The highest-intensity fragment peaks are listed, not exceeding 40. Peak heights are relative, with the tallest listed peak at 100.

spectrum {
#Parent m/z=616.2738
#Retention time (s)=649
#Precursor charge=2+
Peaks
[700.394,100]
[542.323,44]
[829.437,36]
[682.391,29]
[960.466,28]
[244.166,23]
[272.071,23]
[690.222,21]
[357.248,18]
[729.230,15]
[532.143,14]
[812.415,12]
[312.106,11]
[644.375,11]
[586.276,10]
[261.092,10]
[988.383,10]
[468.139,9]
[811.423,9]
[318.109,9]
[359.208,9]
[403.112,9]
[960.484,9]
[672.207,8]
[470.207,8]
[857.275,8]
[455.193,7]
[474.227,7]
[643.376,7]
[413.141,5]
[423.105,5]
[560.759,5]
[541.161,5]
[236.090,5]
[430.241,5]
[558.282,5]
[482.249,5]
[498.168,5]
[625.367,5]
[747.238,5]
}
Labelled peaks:
244.166,y2
261.092,internal-ME
272.071,b2
318.109,internal-MEG
357.248,y3
403.112,b3
532.143,b4
542.323,y5
560.759,y10++
625.367,y6-H2O
643.376,y6
672.207,b6-H2O
682.391,y7-H2O
690.222,b6
700.394,y7
729.230,b7-H2O
747.238,b7
811.423,y8-H2O
812.415,y8-NH3
829.437,y8
857.275,b8-H2O
960.484,y9
988.383,b9
Peptide call: [-18.0106]-EC[+57.0215]MEGTGQLPK
Probability correct: 0.90
Also possible: nothing close
PTMs: cyclisation to pyroglutamate on the N-terminus and carbamidomethylation on C2 | Formula: C50H82N14O18S2 | Calculated mass: 1230.5373 Da | Mass error: -3.4 ppm | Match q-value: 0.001 | Protein's organism: Akkermansia muciniphila | Residues the ladder does not order: P10-K11

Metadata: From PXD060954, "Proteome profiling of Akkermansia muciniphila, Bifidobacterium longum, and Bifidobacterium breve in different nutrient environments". Sample species: Akkermansia muciniphila ATCC BAA-835. Sample conditions: strain: ATCC BAA-835; treatment: monoculture; medium: BHI base medium; material: cell pellet; time: 24 h. Digestion: trypsin. What were the spectra measured on? timsTOF Pro.